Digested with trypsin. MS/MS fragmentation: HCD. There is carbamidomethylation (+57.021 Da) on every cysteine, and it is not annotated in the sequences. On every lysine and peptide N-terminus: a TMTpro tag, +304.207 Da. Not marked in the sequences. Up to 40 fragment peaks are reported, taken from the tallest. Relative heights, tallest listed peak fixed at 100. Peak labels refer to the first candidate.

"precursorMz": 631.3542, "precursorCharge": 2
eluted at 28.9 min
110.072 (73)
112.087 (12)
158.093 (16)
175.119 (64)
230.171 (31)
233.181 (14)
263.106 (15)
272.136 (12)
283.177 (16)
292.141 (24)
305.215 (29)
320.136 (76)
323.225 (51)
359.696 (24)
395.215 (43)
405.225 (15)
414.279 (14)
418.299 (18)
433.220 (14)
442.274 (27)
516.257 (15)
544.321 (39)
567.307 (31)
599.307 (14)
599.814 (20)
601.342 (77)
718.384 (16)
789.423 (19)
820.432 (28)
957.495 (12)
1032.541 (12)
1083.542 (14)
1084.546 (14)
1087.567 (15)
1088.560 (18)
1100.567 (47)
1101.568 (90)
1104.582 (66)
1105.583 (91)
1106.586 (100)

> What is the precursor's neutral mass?
In daltons, 1260.694, from (m/z − 1.00728) × 2.

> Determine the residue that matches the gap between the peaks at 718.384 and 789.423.
The peaks are 71.039 apart, matching alanine (A) with residue mass 71.037.

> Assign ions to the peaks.
y(1) +R at 175.119; y(5) at 544.321; y(7) +FE at 820.432; b(1) +H at 442.274; b(3) +FE at 718.384; b(4) +A at 789.423; b(4)^2+ at 395.215; y(1)-NH3 at 158.093; y(2)-NH3 at 272.136; a(1) at 414.279; imm H at 110.072; imm R-NH3 at 112.087; tag ion at 305.215

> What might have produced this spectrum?
1. HFEALANR - 98%

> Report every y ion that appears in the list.
y1, y5 and y7.

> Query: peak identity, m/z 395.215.
The peak at m/z 395.215 is b(4)^2+: the first 4 residues (HFEA), charge 2+.

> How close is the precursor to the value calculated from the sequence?
Computed m/z 631.3523, giving +3.1 ppm error.

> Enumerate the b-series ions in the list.
b1, b3 and b4.